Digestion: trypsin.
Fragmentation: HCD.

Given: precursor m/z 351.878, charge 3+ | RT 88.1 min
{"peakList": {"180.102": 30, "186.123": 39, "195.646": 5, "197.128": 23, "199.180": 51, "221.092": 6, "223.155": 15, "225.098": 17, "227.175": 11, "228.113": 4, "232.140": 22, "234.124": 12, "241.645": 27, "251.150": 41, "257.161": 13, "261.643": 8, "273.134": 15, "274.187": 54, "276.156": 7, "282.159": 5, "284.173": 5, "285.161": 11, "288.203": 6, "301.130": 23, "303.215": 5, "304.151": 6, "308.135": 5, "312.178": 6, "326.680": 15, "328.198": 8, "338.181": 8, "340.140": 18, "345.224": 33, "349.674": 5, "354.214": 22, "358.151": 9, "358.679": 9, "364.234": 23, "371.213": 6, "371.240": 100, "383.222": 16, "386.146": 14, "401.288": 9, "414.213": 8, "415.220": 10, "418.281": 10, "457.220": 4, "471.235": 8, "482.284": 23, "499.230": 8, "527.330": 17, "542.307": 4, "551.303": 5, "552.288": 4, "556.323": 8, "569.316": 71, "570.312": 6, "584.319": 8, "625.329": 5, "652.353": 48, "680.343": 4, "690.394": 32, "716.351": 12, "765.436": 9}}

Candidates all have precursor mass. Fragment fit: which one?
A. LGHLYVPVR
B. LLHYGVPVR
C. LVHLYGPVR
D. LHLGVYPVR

Best fit: B
Count the b and y ions that match: 4 for A, 8 for B, 3 for C and 6 for D.

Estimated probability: 99%
Labelled peaks: 186.123 = y3++, 199.180 = a2+, 227.175 = b2+, 257.161 = y2-NH3+, 274.187 = y2+, 354.214 = y3-NH3+, 358.151 = internal-HYG, 364.234 = b3+, 371.240 = y3+, 414.213 = internal-LHY, 457.220 = internal-HYGV, 471.235 = internal-LHYG, 527.330 = y5+, 556.323 = a5+, 584.319 = b5+, 690.394 = y6+